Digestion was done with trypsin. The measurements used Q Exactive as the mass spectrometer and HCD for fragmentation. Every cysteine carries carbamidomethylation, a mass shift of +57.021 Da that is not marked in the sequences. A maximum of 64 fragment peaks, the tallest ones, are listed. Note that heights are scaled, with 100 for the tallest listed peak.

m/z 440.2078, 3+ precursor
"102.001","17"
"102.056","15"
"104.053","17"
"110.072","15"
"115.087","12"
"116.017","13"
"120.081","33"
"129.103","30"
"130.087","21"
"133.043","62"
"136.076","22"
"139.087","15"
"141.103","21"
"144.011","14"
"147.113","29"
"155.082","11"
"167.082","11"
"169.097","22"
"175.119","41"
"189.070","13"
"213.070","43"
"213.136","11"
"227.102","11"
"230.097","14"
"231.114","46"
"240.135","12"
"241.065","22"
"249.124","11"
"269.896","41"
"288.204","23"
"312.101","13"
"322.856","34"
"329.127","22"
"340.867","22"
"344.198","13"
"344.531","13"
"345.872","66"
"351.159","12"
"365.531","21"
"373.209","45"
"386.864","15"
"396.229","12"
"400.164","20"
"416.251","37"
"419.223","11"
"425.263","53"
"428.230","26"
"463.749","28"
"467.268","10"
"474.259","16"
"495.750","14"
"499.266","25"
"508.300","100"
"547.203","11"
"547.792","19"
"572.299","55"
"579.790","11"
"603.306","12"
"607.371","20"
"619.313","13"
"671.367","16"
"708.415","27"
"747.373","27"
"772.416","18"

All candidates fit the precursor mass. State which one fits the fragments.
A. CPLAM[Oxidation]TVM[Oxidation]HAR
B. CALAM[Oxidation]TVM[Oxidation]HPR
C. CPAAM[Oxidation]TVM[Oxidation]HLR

Option: C; peptide: CPAAM[Oxidation]TVM[Oxidation]HLR.

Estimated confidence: almost certain
Ions assigned:
104.053,Imm-M
110.072,Imm-H
133.043,a1
175.119,y1
213.136,y3 2+
230.097,a2
240.135,int(PAA)
288.204,y2
329.127,b3
386.864,y10 3+
400.164,b4
425.263,y3
463.749,y8-CH4SO 2+
495.750,y8 2+
508.300,y4-CH4SO
547.203,b5
547.792,y10-CH4SO 2+
572.299,y4
579.790,y10 2+
607.371,y5-CH4SO
671.367,y5
708.415,y6-CH4SO
772.416,y6